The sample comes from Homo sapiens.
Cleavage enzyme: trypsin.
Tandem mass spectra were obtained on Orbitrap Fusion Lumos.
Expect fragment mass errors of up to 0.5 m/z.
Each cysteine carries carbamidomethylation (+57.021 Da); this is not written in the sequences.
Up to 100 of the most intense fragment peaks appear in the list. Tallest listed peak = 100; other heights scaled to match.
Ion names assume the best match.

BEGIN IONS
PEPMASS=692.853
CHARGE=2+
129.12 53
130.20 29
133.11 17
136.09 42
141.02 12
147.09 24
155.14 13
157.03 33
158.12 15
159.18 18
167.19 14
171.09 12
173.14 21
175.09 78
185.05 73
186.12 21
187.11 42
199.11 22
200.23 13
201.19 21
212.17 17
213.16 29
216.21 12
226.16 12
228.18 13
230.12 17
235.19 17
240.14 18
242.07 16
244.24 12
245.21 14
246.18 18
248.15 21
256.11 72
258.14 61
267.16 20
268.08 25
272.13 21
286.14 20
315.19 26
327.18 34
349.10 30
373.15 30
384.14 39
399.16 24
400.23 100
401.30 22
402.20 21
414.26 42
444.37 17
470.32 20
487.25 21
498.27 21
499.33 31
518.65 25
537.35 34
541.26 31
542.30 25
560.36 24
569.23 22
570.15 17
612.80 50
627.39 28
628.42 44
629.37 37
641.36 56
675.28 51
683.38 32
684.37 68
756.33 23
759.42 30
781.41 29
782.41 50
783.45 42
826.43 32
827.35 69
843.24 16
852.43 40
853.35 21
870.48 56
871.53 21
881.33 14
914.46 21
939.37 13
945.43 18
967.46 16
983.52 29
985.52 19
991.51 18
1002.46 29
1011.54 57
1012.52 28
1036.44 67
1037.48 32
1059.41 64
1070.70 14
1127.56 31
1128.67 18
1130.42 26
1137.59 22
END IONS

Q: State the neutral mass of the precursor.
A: Evaluating 2 × (m/z − 1.00728) gives 1383.691 Da.

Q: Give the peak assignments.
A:
mz,ion
175.09,y1 +R
400.23,y3 +PQ
641.36,y5 +KL
983.52,y8 +VNE
1070.70,y9 +S
1127.56,y10 +G
612.80,y11²⁺ +P
258.14,b2 +CP
315.19,b3 +G
985.52,b9
157.03,y1-H2O
286.14,y2-NH3
240.14,b2-H2O
384.14,b4-H2O
967.46,b9-H2O
133.11,a1
230.12,a2
401.30,y3 M+1
1128.67,y10 M+1

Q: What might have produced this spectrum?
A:
1. CPGSVNEKLPQR - 99%

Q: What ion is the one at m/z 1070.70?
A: The signal at m/z 1070.70 corresponds to y9, namely the last 9 residues (SVNEKLPQR), charge 1+.

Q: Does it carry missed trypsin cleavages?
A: Missed sites: 1, after K8.

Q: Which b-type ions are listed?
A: b2, b3 and b9.